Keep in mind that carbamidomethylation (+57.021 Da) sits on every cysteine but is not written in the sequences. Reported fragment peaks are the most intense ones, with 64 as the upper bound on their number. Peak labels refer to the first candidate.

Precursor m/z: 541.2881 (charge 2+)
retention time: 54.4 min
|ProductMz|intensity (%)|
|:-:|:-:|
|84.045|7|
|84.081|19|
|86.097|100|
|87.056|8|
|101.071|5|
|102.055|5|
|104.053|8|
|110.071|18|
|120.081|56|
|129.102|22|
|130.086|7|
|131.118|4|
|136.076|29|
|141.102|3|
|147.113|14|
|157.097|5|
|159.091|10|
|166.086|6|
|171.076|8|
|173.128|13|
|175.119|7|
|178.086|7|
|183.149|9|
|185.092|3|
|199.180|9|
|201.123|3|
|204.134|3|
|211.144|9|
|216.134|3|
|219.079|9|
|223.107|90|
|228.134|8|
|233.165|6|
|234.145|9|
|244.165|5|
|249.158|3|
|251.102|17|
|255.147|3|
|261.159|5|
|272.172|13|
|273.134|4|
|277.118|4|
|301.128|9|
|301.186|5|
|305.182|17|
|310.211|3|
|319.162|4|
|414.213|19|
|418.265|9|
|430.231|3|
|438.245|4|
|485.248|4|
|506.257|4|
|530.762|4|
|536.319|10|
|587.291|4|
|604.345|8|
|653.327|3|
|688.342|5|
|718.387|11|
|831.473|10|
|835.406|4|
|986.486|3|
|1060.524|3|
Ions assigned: y(1) = 147.11, y(2) = 234.15, y(3) = 305.18, y(4) = 418.27, y(5) = 604.35, y(6) = 718.39, y(7) = 831.47, b(2) = 251.10, y(1)-18 = 129.10, y(1)-17 = 130.09, y(2)-18 = 216.13, y(4)-17^2 = 201.12, a(2) = 223.11, internal-LN = 228.13, internal-NW-28 = 273.13, internal-NW = 301.13, internal-LNW = 414.21, internal-NWIA = 485.25, imm. K-17 = 84.08, imm. L/I = 86.10, imm. N = 87.06, imm. Y = 136.08, imm. W = 159.09
Top hit: SYLNWIASK, 99%
Calculated mass: 1080.5604 Da
Error: +1.2 ppm
Bonds covered: 7 of 8
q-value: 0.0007
Termini: one end was not made by the enzyme

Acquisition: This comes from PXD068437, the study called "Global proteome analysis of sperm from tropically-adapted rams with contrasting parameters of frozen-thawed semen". This one is from Ovis aries. The sample: strain: hair sheep. Protease used: trypsin. MS instrument: Q Exactive Plus.